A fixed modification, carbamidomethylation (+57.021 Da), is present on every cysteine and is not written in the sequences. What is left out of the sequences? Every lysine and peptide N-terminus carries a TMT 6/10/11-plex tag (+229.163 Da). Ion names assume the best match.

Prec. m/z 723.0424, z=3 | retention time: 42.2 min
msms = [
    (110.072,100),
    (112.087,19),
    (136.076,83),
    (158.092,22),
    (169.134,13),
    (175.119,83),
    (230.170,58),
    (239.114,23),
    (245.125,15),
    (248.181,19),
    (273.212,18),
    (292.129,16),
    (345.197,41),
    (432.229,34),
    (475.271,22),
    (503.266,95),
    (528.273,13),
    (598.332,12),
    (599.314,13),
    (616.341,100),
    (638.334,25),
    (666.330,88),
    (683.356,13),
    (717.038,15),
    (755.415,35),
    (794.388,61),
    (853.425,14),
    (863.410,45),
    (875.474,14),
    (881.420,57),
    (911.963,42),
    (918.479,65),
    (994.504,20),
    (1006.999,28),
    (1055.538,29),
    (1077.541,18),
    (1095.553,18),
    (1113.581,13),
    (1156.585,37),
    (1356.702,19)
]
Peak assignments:
ion	m/z
Imm-H	110.072
Imm-R-NH3	112.087
Imm-Y	136.076
y1-NH3+	158.092
y1+	175.119
intact tag	230.170
internal-TH	239.114
y2-NH3+	245.125
internal-YQ	292.129
b1+	345.197
b2+	432.229
a3+	475.271
b3+	503.266
y9-NH3++	528.273
y6-H2O+	598.332
y6-NH3+	599.314
y6+	616.341
a4+	638.334
b4+	666.330
precursor-H2O+++	717.038
y7-NH3+	755.415
b5+	794.388
a6+	853.425
b6-H2O+	863.410
b6+	881.420
y16++	911.963
y8-NH3+	918.479
b7+	994.504
y9-NH3+	1055.538
b8-H2O+	1077.541
b8+	1095.553
y10-NH3+	1156.585
y12-NH3+	1356.702
Proposed peptides:
#1 DSAYQSITHYRPVSASR - 0.99
Chemical formula: C91[13C]4H148N27[15N]O30
Calculated monoisotopic mass: 2166.1021 Da
Precursor mass error: +1.5 ppm
Matched intensity: 92%
Bond coverage: 10 of 16
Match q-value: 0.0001
Species: Homo sapiens
Observed mass: 2166.105 Da
Order not fixed by the main ion series: H9-R11, P12-S16

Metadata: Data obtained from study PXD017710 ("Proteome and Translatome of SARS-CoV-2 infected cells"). The sample under study is from Homo sapiens. Methanol/chloroform precipitation, urea lysis, LysC/trypsin digestion, C18 SepPak desalting, TMT labelling, pooling, high-pH reversed-phase fractionation (8 fractions); Q Exactive HF. Conditions of this sample: run type: fraction series; material: cells; fraction: 8. Proteolytic enzyme: trypsin. Instrument: Q Exactive HF (fragmentation by HCD).